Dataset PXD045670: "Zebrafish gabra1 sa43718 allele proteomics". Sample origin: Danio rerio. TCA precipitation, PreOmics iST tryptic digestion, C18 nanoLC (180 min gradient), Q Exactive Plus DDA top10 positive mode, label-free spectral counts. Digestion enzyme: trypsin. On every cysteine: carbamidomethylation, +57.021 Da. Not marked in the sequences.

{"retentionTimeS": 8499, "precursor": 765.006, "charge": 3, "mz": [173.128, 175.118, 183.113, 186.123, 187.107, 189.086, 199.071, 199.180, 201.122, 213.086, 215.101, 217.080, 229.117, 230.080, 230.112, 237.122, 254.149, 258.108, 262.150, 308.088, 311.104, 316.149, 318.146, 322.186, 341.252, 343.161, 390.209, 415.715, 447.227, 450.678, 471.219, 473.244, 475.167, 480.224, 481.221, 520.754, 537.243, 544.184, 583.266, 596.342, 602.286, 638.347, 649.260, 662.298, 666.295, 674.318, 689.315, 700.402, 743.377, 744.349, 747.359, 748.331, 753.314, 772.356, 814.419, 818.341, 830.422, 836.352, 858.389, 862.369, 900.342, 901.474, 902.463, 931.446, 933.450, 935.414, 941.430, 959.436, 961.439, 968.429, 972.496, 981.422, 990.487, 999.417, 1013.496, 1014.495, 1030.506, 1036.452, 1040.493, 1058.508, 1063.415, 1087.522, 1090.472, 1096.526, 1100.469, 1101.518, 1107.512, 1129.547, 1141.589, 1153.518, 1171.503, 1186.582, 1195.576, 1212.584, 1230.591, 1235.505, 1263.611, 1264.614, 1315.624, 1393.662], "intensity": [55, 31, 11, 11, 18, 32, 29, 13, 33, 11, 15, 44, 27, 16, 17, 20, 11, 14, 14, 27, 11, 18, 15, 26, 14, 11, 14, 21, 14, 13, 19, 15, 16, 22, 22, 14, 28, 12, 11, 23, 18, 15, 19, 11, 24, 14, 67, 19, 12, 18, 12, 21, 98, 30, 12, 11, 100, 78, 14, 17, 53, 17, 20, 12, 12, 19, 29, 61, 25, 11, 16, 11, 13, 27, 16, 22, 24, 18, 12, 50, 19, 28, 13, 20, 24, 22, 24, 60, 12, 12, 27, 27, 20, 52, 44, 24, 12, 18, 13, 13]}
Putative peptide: DTEEIRNTVATYM(+15.99)SEM(+15.99)QSR
P(correct): 99%
Other possibilities: -
Modifications: oxidation on M13 and oxidation on M16 | Calculated monoisotopic mass: 2291.9998 Da | Backbone bonds with an ion: 15 of 18 | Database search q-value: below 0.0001 | Protein match: Apolipoprotein Eb (apoeb, O42364) | Protein positions: 156-174 | Observed mass: 2291.996 Da
What each peak is: 175.118 y1 +R | 262.150 y2 +S | 390.209 y3 +Q | 537.243 y4 +M(+15.99) | 666.295 y5 +E | 753.314 y6 +S | 900.342 y7 +M(+15.99) | 450.678 y7^2 | 1063.415 y8 +Y | 1235.505 y10 +AT | 217.080 b2 +DT | 475.167 b4 +EE | 744.349 b6 +IR | 858.389 b7 +N | 959.436 b8 +T | 480.224 b8^2 | 1058.508 b9 +V | 1129.547 b10 +A | 1230.591 b11 +T | 1393.662 b12 +Y | 473.244 y4-CH4SO | 602.286 y5-CH4SO | 649.260 y5-NH3 | 689.315 y6-CH4SO | 836.352 y7-CH4SO | 999.417 y8-CH4SO | 1100.469 y9-CH4SO | 1171.503 y10-CH4SO | 199.071 b2-H2O | 941.430 b8-H2O | 471.219 b8-H2O^2 | 1040.493 b9-H2O | 520.754 b9-H2O^2 | 1212.584 b11-H2O | 189.086 a2 | 931.446 a8 | 1030.506 a9